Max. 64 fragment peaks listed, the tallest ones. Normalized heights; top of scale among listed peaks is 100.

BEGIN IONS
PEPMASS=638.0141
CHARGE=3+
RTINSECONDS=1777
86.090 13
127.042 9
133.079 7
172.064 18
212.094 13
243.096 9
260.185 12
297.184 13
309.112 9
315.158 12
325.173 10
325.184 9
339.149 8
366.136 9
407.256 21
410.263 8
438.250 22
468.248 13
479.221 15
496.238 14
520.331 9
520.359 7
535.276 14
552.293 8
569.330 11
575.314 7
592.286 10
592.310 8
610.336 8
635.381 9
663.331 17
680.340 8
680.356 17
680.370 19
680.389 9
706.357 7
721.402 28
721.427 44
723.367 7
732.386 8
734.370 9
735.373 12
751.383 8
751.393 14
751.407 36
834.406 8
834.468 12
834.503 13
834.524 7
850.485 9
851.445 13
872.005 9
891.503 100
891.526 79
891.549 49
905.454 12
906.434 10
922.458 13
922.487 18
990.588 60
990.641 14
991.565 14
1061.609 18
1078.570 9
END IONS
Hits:
1. GNPGGLLNQAVGLSNLFIK - 90%
Mass error: -19.5 ppm
Intensity explained: 30%
Bond coverage: 7 of 18
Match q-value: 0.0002
Residues the ladder does not order: G1-N8, S14-N15, L16-K19
Fragment ions: 366.136: b5-NH3, 479.221: b6-NH3, 520.359: y4, 592.310: b7-NH3, 706.357: b8-NH3, 721.427: y6, 723.367: b8, 834.406: b9-NH3, 834.503: y7, 851.445: b9, 891.526: y8, 905.454: b10-NH3, 922.487: b10, 990.588: y9, 1078.570: b12

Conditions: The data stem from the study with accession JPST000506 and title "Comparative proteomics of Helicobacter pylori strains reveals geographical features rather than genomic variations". Sample details: organism: Helicobacter pylori. Digestion enzyme: trypsin.